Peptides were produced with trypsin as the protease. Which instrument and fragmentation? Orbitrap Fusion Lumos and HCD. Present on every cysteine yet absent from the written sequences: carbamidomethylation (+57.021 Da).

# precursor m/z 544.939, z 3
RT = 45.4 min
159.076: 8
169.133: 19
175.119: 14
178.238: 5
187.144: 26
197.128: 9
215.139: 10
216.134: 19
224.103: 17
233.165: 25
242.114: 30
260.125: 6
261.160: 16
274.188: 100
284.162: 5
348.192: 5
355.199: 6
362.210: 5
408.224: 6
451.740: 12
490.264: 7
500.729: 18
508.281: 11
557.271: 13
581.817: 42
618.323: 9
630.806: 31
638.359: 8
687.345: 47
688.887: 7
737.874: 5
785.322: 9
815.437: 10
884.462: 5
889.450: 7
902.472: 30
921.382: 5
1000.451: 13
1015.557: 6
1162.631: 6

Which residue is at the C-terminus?
Arginine, i.e. R.

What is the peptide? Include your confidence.
ASTIFLSKS[Phospho]QTDVR
Confidence: 99%
Also possible: n/a

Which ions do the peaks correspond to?
159.076 → b2
175.119 → y1
187.144 → TI-28 internal
197.128 → TI-18 internal
215.139 → TI internal
216.134 → SK internal
233.165 → IF-28 internal
242.114 → b3-18
260.125 → b3
261.160 → IF internal
274.188 → y2
348.192 → FLS internal
355.199 → b4-18
362.210 → TIF internal
408.224 → y7-98^2+
451.740 → y8-98^2+
490.264 → y4
500.729 → y8^2+
508.281 → y9-98^2+
557.271 → y9^2+
581.817 → y10-98^2+
618.323 → y5
630.806 → y10^2+
638.359 → y11-98^2+
687.345 → y11^2+
688.887 → y12-98^2+
737.874 → y12^2+
785.322 → y6
815.437 → y7-98
902.472 → y8-98
1000.451 → y8
1015.557 → y9-98
1162.631 → y10-98

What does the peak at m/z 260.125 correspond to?
m/z 260.125 = b3; the first 3 residues (AST), charge 1+.

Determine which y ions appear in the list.
y1, y2, y4, y5, y6, y8, y9, y10, y11 and y12.

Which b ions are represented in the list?
b2 and b3.

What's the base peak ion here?
m/z 274.188, ion y2, the last 2 residues (VR), charge 1+.